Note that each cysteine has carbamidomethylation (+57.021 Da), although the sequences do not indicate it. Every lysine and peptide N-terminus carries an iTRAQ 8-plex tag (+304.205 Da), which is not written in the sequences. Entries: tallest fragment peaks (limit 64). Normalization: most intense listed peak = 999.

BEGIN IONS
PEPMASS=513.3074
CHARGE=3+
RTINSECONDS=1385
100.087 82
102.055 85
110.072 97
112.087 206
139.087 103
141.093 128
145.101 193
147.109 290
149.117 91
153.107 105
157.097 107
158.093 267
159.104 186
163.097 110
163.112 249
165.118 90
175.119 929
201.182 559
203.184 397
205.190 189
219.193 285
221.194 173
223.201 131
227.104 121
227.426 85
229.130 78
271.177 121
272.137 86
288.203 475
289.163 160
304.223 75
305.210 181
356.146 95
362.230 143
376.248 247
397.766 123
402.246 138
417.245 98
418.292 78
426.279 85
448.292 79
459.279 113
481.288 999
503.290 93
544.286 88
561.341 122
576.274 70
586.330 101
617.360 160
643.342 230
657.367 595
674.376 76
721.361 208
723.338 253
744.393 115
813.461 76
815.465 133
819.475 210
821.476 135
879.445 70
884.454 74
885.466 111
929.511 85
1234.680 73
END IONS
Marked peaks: y1 +R at 175.119, y2 +I at 288.203, y3 +E at 417.245, y5 +PE at 643.342, y6 +T at 744.393, b1 +G at 362.230, b2^2+ +K at 397.766, b3^2+ +T at 448.292, b5^2+ +PE at 561.341, y1-NH3 at 158.093, y2-NH3 at 271.177, b6-NH3^2+ at 617.360, internal-PEE at 356.146, imm. E at 102.055, imm. R-NH3 at 112.087, tag ion at 305.210
Leading candidate: GKTPEEIR 0.99
Precursor error: -5.3 ppm
Share of listed intensity explained: 29%
Bonds covered: 6 of 7
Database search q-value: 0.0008
Observed mass: 1536.900 Da

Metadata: Organism: Capra hircus. Experimental condition: strain: Anhui white goat; material: ovary; itraq mix: prepubertal and pubertal ovaries. Digestion: trypsin. Source instrument: Q Exactive HF.